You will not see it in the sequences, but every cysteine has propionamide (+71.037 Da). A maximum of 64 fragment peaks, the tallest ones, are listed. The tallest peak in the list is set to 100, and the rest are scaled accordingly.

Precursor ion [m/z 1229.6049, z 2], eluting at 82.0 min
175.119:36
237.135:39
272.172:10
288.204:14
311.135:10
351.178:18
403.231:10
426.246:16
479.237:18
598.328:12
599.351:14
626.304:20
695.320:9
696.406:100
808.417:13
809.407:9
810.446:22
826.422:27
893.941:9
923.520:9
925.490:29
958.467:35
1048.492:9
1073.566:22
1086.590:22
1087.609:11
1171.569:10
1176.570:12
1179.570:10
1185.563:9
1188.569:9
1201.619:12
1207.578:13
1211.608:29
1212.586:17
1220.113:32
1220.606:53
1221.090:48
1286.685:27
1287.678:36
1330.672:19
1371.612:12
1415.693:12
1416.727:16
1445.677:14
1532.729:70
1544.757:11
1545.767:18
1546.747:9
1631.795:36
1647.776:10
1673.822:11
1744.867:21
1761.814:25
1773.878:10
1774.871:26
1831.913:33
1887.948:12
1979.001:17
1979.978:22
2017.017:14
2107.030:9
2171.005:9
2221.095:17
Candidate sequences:
1) VHNQFSLVSDEDYLNPPVIDR at M+1, 90%
Modified residues: none; Elemental formula: C109H165N29O36; Calculated monoisotopic mass: 2456.1972 Da; Backbone bonds with an ion: 18 of 20; Neutral mass: 2457.195 Da (M+1 peak)
Assigned peaks:
175.119:36 "y(1)"
237.135:39 "b(2)"
272.172:10 "unknown"
288.204:14 "unknown"
311.135:10 "unknown"
351.178:18 "b(3)"
403.231:10 "y(3)"
426.246:16 "unknown"
479.237:18 "b(4)"
598.328:12 "unknown"
599.351:14 "y(5)"
626.304:20 "b(5)"
695.320:9 "b(6)-H2O"
696.406:100 "y(6)"
808.417:13 "b(7)-H2O"
809.407:9 "b(7)-NH3"
810.446:22 "y(7)"
826.422:27 "b(7)"
893.941:9 "unknown"
923.520:9 "y(8)"
925.490:29 "b(8)"
958.467:35 "unknown"
1048.492:9 "unknown"
1073.566:22 "unknown"
1086.590:22 "y(9)"
1087.609:11 "unknown"
1171.569:10 "unknown"
1176.570:12 "unknown"
1179.570:10 "y(20)^2"
1185.563:9 "unknown"
1188.569:9 "unknown"
1201.619:12 "y(10)"
1207.578:13 "unknown"
1211.608:29 "unknown"
1212.586:17 "unknown"
1220.113:32 "precursor-H2O^2"
1220.606:53 "precursor-NH3^2"
1221.090:48 "unknown"
1286.685:27 "unknown"
1287.678:36 "unknown"
1330.672:19 "y(11)"
1371.612:12 "b(12)"
1415.693:12 "unknown"
1416.727:16 "unknown"
1445.677:14 "y(12)"
1532.729:70 "y(13)"
1544.757:11 "unknown"
1545.767:18 "unknown"
1546.747:9 "unknown"
1631.795:36 "y(14)"
1647.776:10 "b(14)"
1673.822:11 "unknown"
1744.867:21 "y(15)"
1761.814:25 "b(15)"
1773.878:10 "unknown"
1774.871:26 "unknown"
1831.913:33 "y(16)"
1887.948:12 "unknown"
1979.001:17 "y(17)"
1979.978:22 "unknown"
2017.017:14 "unknown"
2107.030:9 "y(18)"
2171.005:9 "unknown"
2221.095:17 "y(19)"

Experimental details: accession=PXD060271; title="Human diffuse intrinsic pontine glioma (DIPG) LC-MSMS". This one is from Homo sapiens. Protease: trypsin. MS2 spectra: HCD, acquired on Q Exactive HF.